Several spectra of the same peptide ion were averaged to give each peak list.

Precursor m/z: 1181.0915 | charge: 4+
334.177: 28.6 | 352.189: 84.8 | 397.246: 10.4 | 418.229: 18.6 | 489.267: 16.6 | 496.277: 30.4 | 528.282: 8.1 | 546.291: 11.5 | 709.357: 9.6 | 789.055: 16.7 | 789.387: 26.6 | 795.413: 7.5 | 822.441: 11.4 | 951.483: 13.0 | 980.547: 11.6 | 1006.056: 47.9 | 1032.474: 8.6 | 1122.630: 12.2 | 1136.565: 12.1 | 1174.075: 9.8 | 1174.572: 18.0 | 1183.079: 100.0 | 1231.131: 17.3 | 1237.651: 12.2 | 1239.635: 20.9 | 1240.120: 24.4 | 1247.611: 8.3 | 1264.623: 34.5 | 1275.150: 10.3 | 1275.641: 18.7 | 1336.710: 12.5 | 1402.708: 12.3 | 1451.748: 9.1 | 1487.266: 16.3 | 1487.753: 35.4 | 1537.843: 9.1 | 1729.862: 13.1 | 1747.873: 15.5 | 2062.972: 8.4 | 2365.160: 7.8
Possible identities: {"EFGLVYLEGQQPWSLPVDIALPC(cam)ATQN(deam)ELDVDAAHQLIAN(deam)GVK": "probable"}
Mods: carbamidomethylation on C23, deamidation on N27 and deamidation on N40
Monoisotopic mass: 4720.3371 Da
Share of listed intensity explained: 49%
Bond coverage: 17 of 42
From protein: NADP-specific glutamate dehydrogenase (gdhA, P00370)
Protein positions: 299-341
Residues whose order the peaks leave open: E1-V5, G9-Q10, P12-L15, P16-I19, P22-L29, H35-I38, N40-K43
What each peak is:
- y28(2+), 1487.753
- b11, 1264.623
- int. PVDIA, 496.277
- y22(3+), 789.387
- y23(2+), 1240.120
- y24(2+), 1275.641
- y4, 418.229
- y22-H2O(2+), 1174.572
- y5, 489.267
- b15, 1747.873
- b15-H2O, 1729.862
- b8, 951.483
- y13, 1336.710
- y11, 1122.630
- y12, 1237.651
- b10, 1136.565
- y9, 980.547
- b5, 546.291
- b7, 822.441
- int. SLPV, 397.246
- b6, 709.357
- y14, 1451.748
- b11-NH3, 1247.611
- b5-H2O, 528.282

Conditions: The sample is from Escherichia coli. The spectra were recorded with HCD fragmentation.